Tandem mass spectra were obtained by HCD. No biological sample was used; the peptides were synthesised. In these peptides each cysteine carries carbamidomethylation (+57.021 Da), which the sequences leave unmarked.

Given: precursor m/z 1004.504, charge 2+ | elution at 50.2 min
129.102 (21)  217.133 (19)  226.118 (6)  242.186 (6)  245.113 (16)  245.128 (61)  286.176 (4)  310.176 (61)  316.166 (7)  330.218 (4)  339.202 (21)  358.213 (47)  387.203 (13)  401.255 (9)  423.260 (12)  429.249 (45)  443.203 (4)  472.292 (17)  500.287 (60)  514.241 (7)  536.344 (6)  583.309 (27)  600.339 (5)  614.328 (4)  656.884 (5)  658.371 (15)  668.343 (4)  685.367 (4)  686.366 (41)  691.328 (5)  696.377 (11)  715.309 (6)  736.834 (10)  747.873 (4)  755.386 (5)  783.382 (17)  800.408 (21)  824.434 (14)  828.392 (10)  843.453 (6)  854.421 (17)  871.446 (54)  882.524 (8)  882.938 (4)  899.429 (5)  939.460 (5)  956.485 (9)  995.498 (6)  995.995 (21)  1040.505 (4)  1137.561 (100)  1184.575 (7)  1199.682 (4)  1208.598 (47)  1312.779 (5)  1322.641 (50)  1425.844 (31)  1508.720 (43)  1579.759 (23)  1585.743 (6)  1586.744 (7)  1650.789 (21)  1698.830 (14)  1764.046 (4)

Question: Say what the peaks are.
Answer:
ion	m/z
a2	217.133
int. IK	242.186
b2	245.128
y2	310.176
a3	330.218
b3	358.213
int. CLI	387.203
a4	401.255
y3	423.260
b4	429.249
int. AAWN	443.203
a5	472.292
b5	500.287
y4	536.344
a6	658.371
b6	686.366
y5	696.377
int. PTDQCL	715.309
b7-NH3	783.382
b7	800.408
y6	824.434
a8	843.453
b8-NH3	854.421
b8	871.446
y7	939.460
precursor-H2O(2+)	995.498
precursor-NH3(2+)	995.995
y8	1040.505
y9	1137.561
b11	1184.575
y10	1208.598
y11	1322.641
y12	1508.720
y13	1579.759
b14	1585.743
b14 M+1	1586.744
y14	1650.789
b15	1698.830

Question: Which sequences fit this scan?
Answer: PFIAAWNAPTDQCLIKY
Match confidence: 99%
Runners-up: none in contention

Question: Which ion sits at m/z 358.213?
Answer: Identity of m/z 358.213: b3 - the first 3 residues (PFI), charge 1+.

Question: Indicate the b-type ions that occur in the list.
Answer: b2, b3, b4, b5, b6, b7, b8, b11, b14 and b15.